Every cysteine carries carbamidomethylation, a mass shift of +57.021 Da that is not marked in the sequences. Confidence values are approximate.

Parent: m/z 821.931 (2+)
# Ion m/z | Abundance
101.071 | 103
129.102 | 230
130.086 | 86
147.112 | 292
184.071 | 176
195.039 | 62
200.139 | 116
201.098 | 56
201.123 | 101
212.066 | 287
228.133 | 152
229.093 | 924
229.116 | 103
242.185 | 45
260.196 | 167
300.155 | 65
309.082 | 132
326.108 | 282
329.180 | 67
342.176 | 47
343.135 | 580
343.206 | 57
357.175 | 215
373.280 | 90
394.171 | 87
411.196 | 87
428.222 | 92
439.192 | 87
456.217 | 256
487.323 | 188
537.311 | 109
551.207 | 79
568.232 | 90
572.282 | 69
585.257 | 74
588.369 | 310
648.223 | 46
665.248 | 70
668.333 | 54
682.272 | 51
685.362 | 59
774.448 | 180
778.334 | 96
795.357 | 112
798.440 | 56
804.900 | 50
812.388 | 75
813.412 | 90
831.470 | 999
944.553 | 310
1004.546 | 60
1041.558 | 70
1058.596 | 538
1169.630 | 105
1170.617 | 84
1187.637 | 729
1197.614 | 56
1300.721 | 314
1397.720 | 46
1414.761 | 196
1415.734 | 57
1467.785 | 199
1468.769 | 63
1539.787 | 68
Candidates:
- NNNLENLGWTNLIK (99%)
Monoisotopic mass: 1641.8475 Da
Bond coverage: 12 of 13
From protein: Light-independent protochlorophyllide reductase subunit N (chlN, P26156)
Organism: Marchantia polymorpha
Measured neutral mass: 1641.847 Da
Stretches of unproven order: none
Fragment assignments:
* 831.470 = y7
* 229.093 = b2
* 1187.637 = y10
* 343.135 = b3
* 1058.596 = y9
* 1300.721 = y11
* 944.553 = y8
* 588.369 = y5
* 147.112 = y1
* 212.066 = b2-NH3
* 326.108 = b3-NH3
* 456.217 = b4
* 129.102 = y1-H2O
* 357.175 = internal NLE
* 1414.761 = y12
* 487.323 = y4
* 774.448 = y6
* 260.196 = y2
* 228.133 = internal NL
* 200.139 = internal NL-CO
* 795.357 = b7-NH3
* 1169.630 = y10-H2O
* 428.222 = a4
* 373.280 = y3
* 568.232 = b5-NH3
* 813.412 = parent-NH3^2
* 439.192 = b4-NH3
* 130.086 = y1-NH3
* 1170.617 = y10-NH3
* 812.388 = b7
* 585.257 = b5
* 329.180 = internal TNL
* 201.098 = a2
* 682.272 = b6-NH3
* 342.176 = internal NNL
* 242.185 = y2-H2O

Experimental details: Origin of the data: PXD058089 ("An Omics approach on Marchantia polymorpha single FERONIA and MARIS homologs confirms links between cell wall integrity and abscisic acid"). The sample comes from Marchantia polymorpha. The sample: run type: fraction series; material: thallus with rhizoids; pooled conditions: Tak-1, Tak-2, Mpfer-1, Mpmri-1; extract: strong cation exchange fractionation; fraction: SCX fraction 8. Proteolysis: trypsin. Spectra were recorded on Q Exactive Plus using HCD fragmentation.